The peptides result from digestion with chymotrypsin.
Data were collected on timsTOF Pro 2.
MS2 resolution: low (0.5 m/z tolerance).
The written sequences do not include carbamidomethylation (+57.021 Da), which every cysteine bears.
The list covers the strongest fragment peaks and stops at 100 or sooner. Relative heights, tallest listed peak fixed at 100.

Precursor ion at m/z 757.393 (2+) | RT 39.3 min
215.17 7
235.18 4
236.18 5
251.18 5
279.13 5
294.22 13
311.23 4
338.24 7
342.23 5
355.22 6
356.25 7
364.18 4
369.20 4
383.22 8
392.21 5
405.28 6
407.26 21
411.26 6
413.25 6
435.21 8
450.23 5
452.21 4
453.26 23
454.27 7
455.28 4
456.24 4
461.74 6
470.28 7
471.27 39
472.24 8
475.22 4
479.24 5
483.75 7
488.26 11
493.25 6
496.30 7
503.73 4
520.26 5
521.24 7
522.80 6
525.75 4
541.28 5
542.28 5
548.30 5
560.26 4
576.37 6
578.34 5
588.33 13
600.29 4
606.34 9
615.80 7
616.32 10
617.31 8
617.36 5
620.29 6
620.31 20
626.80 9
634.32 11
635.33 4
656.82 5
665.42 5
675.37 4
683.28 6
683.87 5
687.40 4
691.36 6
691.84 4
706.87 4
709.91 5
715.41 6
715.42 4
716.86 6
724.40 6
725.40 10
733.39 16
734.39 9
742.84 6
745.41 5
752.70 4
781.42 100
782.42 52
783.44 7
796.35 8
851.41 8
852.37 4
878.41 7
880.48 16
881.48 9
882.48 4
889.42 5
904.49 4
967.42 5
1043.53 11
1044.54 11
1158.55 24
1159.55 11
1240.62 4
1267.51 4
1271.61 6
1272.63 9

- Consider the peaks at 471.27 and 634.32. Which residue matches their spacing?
  They sit 163.05 apart, and that matches tyrosine (Y) (residue mass 163.06).

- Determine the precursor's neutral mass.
  The m/z less the proton mass (1.00728), all multiplied by 2, is 1512.771 Da.

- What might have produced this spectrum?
  ELLDYVGLDTTKF
Match probability: 0.99

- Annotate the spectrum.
  215.17 a2, 294.22 y2, 338.24 b3-H2O, 356.25 b3, 453.26 b4-H2O, 471.27 b4, 472.24 b4 isotope, 479.24 y4-NH3, 496.30 y4, 606.34 a5, 616.32 b5-H2O, 634.32 b5, 635.33 b5 isotope, 715.41 b6-H2O, 724.40 y6, 733.39 b6, 734.39 b6 isotope, 781.42 y7, 782.42 y7 isotope, 880.48 y8, 881.48 y8 isotope, 1043.53 y9, 1158.55 y10, 1159.55 y10 isotope, 1271.61 y11